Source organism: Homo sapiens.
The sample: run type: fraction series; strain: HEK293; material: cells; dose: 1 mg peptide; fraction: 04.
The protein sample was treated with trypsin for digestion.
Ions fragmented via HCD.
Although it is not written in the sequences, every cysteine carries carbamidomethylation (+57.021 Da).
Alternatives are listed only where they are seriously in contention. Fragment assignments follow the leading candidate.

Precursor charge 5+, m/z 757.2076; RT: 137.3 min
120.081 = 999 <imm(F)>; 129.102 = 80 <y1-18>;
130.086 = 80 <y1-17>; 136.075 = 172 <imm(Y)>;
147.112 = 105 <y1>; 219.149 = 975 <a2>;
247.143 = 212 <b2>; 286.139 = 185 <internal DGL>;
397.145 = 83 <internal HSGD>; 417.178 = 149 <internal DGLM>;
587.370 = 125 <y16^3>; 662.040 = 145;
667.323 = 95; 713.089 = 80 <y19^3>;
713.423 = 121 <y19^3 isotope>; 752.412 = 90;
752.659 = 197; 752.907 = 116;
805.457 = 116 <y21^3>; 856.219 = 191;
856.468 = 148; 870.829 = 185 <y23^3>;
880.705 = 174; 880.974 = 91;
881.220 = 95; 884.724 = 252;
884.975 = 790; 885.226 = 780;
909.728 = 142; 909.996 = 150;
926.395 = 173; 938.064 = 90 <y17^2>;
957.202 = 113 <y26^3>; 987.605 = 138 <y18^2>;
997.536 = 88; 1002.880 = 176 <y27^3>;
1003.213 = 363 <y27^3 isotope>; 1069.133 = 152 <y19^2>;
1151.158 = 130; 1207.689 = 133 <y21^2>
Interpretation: FVDGLMIHSGDPVNYYVDTAVRHVLLRQGVLGIK
Conf.: very likely, 90%
Alternatives: none
Modified residues: none
Elemental formula: C172H273N47O47S
Precursor error: -3.2 ppm
Bond coverage: 10 of 33
From protein: Small ribosomal subunit protein uS3 (RPS3, P23396)
Location: 152-185
Organism: Homo sapiens
Observed mass: 3781.002 Da